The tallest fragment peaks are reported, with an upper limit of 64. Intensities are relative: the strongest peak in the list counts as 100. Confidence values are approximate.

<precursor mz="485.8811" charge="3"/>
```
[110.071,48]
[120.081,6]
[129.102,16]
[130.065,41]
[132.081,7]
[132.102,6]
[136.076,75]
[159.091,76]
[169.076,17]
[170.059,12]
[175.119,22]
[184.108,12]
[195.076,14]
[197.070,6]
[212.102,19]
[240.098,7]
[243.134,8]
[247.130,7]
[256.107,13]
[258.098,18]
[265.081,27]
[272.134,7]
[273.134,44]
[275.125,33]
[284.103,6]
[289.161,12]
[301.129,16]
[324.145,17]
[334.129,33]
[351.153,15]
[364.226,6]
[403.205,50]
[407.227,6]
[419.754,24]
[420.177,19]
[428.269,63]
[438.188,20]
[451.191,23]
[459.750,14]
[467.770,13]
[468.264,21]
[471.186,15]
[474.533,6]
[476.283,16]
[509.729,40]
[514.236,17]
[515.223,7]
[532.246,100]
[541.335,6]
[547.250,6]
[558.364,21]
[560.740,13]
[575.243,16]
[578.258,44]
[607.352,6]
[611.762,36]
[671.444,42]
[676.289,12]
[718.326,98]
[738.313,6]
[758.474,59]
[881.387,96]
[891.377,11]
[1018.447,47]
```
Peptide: NWHHYWENNR
Reliability: 0.99
Other possibilities: -
Calculated mass: 1454.6228 Da; Intensity explained: 58%; Protein match: CMP-N-acetylneuraminate-beta-galactosamide-alpha-2,3-sialyltransferase 2 (ST3GAL2, Q16842); Residues whose order the peaks leave open: N1-W2
Peaks accounted for: [(110.071, "immonium H"), (136.076, "immonium Y"), (159.091, "immonium W"), (175.119, "y1"), (247.130, "int HH-CO"), (272.134, "y2-NH3"), (273.134, "a2"), (275.125, "int HH"), (284.103, "b2-NH3"), (289.161, "y2"), (301.129, "b2"), (324.145, "int WH"), (351.153, "y5-NH3^2"), (403.205, "y3"), (420.177, "b3-H2O"), (438.188, "b3"), (509.729, "y7^2"), (514.236, "y4-H2O"), (515.223, "y4-NH3"), (532.246, "y4"), (547.250, "a4"), (575.243, "b4"), (578.258, "y8^2"), (718.326, "y5"), (738.313, "b5"), (881.387, "y6"), (1018.447, "y7")]

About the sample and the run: The material is from Homo sapiens. Ion dissociation was performed by HCD.